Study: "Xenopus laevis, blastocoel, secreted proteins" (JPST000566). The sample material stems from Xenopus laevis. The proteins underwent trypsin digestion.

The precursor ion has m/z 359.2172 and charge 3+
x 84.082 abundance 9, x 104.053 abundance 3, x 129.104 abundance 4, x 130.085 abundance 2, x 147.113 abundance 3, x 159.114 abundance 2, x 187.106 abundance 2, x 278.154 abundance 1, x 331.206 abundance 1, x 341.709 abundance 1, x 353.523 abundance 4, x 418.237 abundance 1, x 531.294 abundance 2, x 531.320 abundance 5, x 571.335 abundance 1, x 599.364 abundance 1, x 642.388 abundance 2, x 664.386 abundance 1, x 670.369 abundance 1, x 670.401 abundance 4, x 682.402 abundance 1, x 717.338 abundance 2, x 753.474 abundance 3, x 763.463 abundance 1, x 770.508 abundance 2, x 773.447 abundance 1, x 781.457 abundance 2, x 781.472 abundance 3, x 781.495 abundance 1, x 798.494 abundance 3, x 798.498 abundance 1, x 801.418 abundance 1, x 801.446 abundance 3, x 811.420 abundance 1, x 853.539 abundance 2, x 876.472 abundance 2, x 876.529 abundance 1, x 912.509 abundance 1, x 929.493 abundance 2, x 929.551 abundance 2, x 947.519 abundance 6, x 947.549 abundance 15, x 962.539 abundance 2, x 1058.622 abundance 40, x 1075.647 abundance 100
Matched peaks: 147.113 = y1; 278.154 = y2; 876.472 = y7; 947.549 = y8; 798.494 = b7; 929.551 = b8; 129.104 = y1-H2O; 130.085 = y1-NH3; 682.402 = b6-NH3; 341.709 = b6-NH3^2+; 781.457 = b7-NH3; 912.509 = b8-NH3; 1075.647 = prec; 84.082 = K-NH3 immonium; 104.053 = M immonium
First choice: KAERLTVMK (strong)
Modified residues: none
Theoretical neutral mass: 1074.6219 Da
Explained intensity: 60%
Precursor neutral mass: 1074.630 Da